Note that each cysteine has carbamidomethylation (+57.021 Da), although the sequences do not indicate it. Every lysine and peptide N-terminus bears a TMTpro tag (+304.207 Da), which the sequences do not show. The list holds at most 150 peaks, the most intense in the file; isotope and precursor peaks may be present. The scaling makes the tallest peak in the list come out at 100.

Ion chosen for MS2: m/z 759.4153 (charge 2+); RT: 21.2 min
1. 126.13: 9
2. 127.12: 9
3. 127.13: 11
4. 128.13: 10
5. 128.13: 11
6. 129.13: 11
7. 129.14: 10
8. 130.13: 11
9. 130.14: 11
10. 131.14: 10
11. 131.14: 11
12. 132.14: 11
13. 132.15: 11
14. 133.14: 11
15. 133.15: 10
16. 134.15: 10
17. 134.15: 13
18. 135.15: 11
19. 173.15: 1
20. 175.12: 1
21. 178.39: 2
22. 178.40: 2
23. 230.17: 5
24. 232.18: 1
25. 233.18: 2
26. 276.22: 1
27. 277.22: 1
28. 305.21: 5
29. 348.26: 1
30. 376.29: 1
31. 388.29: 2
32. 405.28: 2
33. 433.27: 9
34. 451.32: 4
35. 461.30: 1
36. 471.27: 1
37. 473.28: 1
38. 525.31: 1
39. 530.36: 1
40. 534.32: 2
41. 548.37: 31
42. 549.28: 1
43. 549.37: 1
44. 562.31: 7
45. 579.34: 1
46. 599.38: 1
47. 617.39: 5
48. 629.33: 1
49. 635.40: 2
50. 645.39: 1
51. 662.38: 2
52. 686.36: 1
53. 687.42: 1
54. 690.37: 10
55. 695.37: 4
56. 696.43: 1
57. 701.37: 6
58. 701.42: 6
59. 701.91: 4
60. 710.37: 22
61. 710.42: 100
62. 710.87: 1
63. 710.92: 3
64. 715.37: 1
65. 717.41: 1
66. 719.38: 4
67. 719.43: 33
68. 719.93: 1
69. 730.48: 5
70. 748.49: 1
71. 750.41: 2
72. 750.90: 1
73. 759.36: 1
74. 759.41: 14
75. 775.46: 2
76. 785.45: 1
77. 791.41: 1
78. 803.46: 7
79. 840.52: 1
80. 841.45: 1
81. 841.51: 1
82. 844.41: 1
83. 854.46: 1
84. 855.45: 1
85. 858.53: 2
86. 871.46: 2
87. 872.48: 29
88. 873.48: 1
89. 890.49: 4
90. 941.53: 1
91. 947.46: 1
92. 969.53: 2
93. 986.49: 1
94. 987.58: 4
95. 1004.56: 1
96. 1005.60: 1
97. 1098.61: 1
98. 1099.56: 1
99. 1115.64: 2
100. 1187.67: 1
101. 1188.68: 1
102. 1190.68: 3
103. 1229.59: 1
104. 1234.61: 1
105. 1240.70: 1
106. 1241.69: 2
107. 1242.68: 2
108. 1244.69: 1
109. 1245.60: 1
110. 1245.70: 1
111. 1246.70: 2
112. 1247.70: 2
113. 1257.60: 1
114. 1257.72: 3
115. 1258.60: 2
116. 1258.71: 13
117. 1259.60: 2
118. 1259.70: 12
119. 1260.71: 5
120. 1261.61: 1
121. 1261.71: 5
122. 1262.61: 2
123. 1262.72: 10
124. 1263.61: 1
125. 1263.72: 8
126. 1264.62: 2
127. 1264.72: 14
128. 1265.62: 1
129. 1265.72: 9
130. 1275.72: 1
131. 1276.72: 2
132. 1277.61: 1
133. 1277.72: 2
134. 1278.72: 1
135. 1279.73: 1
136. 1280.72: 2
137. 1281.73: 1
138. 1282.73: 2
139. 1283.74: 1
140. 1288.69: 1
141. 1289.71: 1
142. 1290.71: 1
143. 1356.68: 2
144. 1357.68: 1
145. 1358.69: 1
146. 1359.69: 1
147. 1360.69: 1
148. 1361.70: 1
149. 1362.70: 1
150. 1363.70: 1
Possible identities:
1. QEQLS[+79.9663]PK, probability 99%
Modified residues: phosphorylation on S5
Molecular formula: C51[13C]14H111N12[15N]4O22P
Monoisotopic mass: 1516.8148 Da
Precursor mass error: +0.9 ppm
Backbone bonds with an ion: 6 of 6
Protein's organism: Homo sapiens
Precursor neutral mass: 1516.816 Da
Order taken from the database: none
Fragment annotation:
451.32	y(1) +K
548.37	y(2) +P
715.37	y(3) +S[+79.9663]
433.27	b(1) +Q
562.31	b(2) +E
690.37	b(3) +Q
803.46	b(4) +L
530.36	y(2)-H2O
617.39	y(3)-H3PO4
730.48	y(4)-H3PO4
858.53	y(5)-H3PO4
987.58	y(6)-H3PO4
785.45	b(4)-H2O
872.48	b(5)-H3PO4
969.53	b(6)-H3PO4
405.28	a(1)
534.32	a(2)
662.38	a(3)
775.46	a(4)
710.42	precursor-H3PO4++
750.41	precursor-H2O++
759.41	precursor++
305.21	cleaved tag
126.13	reporter ion
127.12	reporter ion
127.13	reporter ion
128.13	reporter ion
128.13	reporter ion
129.13	reporter ion
129.14	reporter ion
130.13	reporter ion
130.14	reporter ion
131.14	reporter ion
131.14	reporter ion
132.14	reporter ion
132.15	reporter ion
133.14	reporter ion
133.15	reporter ion
134.15	reporter ion
134.15	reporter ion
135.15	reporter ion
549.37	y(2) M+1
710.92	precursor-H3PO4++ M+1
873.48	b(5)-H3PO4 M+1

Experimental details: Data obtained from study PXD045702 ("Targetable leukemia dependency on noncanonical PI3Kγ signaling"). Biological source: Homo sapiens. The sample: extract: phosphopeptide enrichment (Fe-NTA). The peptides result from digestion with trypsin. Tandem mass spectra were obtained on Orbitrap Fusion Lumos by means of HCD fragmentation.